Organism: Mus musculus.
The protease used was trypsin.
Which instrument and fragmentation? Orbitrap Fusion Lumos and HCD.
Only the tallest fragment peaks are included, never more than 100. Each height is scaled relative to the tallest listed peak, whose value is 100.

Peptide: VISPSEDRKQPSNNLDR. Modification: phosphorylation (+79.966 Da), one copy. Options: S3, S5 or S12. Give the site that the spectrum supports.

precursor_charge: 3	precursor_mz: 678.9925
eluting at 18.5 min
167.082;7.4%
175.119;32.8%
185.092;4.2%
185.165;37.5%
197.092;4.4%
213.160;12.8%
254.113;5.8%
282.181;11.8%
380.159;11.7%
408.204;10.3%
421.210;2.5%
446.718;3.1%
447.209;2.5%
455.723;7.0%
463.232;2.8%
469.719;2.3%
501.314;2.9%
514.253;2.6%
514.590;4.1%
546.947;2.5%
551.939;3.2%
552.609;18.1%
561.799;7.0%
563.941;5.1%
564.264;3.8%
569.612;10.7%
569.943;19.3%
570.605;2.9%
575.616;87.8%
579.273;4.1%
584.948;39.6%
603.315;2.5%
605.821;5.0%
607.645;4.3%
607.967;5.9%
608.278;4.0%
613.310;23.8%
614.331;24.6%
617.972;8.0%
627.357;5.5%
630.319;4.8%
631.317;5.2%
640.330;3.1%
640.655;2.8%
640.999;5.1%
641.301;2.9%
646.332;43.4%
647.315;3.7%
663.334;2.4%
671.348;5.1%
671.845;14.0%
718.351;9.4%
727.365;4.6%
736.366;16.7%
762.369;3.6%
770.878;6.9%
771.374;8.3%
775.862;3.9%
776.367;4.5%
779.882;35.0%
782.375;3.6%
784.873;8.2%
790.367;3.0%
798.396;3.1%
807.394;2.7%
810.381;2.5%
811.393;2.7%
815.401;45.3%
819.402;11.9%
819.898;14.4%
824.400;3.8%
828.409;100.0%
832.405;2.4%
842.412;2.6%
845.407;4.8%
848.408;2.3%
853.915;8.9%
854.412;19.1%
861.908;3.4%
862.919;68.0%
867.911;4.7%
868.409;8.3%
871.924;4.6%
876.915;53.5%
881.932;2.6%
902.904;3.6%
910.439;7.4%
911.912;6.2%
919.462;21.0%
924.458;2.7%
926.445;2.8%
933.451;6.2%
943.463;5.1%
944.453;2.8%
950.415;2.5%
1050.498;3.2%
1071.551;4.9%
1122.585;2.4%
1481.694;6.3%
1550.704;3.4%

S3 is the modified position, so the peptide reads VIS(+79.97)PSEDRKQPSNNLDR. The modification must be on S3, not on S5, to fit b3 at 380.159, y13++ at 779.882 and y14++ at 828.409. A fit to y13++ at 779.882, y7 at 815.401 and y14++ at 828.409 is obtained with S3 and not with S12.

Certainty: 99%
Annotated peaks:
  175.119 y1
  631.317 y5
  718.351 y6
  815.401 y7
  408.204 y7++
  943.463 y8
  1071.551 y9
  614.331 y10++
  671.845 y11++
  736.366 y12++
  779.882 y13++
  828.409 y14++
  552.609 y14+++
  911.912 y15++
  608.278 y15+++
  213.160 b2
  380.159 b3
  613.310 y5-H2O
  463.232 y8-H2O++
  605.821 y10-NH3++
  663.334 y11-NH3++
  727.365 y12-H2O++
  770.878 y13-H2O++
  771.374 y13-NH3++
  819.402 y14-H2O++
  819.898 y14-NH3++
  862.919 y15-H3PO4++
  902.904 y15-H2O++
  919.462 y16-H3PO4++
  282.181 b3-H3PO4
  1122.585 b10-H3PO4
  561.799 b10-H3PO4++
  881.932 b16-H3PO4++
  185.165 a2
  646.332 precursor-H3PO4+++
  167.082 internal PS-H2O
  185.092 internal PS